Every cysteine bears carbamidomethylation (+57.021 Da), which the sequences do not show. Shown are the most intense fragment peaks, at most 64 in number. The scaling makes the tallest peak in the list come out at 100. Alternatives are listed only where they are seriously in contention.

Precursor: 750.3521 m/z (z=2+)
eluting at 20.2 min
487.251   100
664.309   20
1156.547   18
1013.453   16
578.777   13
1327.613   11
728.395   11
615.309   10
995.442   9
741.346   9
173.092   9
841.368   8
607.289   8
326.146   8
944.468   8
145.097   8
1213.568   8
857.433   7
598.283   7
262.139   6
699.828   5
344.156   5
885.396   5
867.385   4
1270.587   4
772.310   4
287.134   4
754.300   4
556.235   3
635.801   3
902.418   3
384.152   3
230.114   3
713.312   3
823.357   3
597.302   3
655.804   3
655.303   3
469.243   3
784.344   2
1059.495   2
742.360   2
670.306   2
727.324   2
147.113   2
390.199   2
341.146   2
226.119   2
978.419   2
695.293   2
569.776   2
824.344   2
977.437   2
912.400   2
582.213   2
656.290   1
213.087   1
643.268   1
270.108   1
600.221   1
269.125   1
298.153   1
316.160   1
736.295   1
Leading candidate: TAGGGPDSELQPQDK 99%
PTMs: none; Matched intensity: 89%; Observed mass: 1498.690 Da
Labelled peaks: a2 at 145.097; y1 at 147.113; b2 at 173.092; int(PD) at 213.087; int(QP) at 226.119; b3 at 230.114; y2 at 262.139; b4-H2O at 269.125; int(GPD) at 270.108; b4 at 287.134; a5 at 316.160; b5-H2O at 326.146; int(PQD) at 341.146; b5 at 344.156; y3 at 390.199; y4-H2O at 469.243; y4 at 487.251; b7 at 556.235; y10-H2O++ at 569.776; y10++ at 578.777; y5-H2O at 597.302; y5-NH3 at 598.283; y11++ at 607.289; y5 at 615.309; y12++ at 635.801; b8 at 643.268; y13-H2O++ at 655.303; y13-H2O++ iso1 at 655.804; y13++ at 664.309; int(PDSELQ) at 670.306; y14++ at 699.828; y6 at 728.395; parent-H2O++ at 741.346; b9-H2O at 754.300; b9 at 772.310; y7 at 857.433; b10-H2O at 867.385; b10 at 885.396; y8 at 944.468; b11-H2O at 995.442; b11 at 1013.453; y9 at 1059.495; y10 at 1156.547; y11 at 1213.568; y12 at 1270.587; y13 at 1327.613

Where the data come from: Sample conditions: run type: standard. The experiment used HCD for fragmentation. No biological sample was used; the peptides were synthesised.